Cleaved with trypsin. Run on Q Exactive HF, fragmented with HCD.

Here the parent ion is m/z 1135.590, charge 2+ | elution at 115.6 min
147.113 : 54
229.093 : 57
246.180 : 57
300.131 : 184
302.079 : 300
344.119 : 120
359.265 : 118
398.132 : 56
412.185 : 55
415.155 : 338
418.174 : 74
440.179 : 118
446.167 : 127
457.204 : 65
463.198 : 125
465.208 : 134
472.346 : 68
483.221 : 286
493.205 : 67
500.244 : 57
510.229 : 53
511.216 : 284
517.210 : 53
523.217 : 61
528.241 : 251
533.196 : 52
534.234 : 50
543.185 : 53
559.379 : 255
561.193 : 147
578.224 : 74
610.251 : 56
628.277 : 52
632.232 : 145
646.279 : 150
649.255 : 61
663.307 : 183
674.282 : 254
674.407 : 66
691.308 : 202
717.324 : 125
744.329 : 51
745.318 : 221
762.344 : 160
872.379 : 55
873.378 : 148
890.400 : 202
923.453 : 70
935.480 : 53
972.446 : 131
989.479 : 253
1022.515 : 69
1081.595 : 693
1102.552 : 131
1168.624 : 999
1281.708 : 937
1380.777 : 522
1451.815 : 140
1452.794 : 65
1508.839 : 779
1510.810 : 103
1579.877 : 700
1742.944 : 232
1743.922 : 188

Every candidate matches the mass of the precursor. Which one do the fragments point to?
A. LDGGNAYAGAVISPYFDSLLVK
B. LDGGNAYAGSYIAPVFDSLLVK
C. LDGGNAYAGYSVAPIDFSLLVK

Result: A, LDGGNAYAGAVISPYFDSLLVK. b and y ions that find a matching peak: 21 for A, 14 for B and 13 for C.

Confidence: very strong, 99%
Ion assignments: 147.113 -> y1; 246.180 -> y2; 359.265 -> y3; 472.346 -> y4; 559.379 -> y5; 674.407 -> y6; 1081.595 -> y9; 1168.624 -> y10; 1281.708 -> y11; 1380.777 -> y12; 1451.815 -> y13; 1508.839 -> y14; 1579.877 -> y15; 1742.944 -> y16; 457.204 -> b5; 528.241 -> b6; 691.308 -> b7; 762.344 -> b8; 890.400 -> b10; 989.479 -> b11; 1102.552 -> b12; 440.179 -> b5-NH3; 510.229 -> b6-H2O; 511.216 -> b6-NH3; 674.282 -> b7-NH3; 744.329 -> b8-H2O; 745.318 -> b8-NH3; 873.378 -> b10-NH3; 972.446 -> b11-NH3; 500.244 -> a6; 663.307 -> a7; 229.093 -> internal-GGN; 300.131 -> internal-GGNA; 344.119 -> internal-DGGN; 523.217 -> internal-PYFD; 610.251 -> internal-PYFDS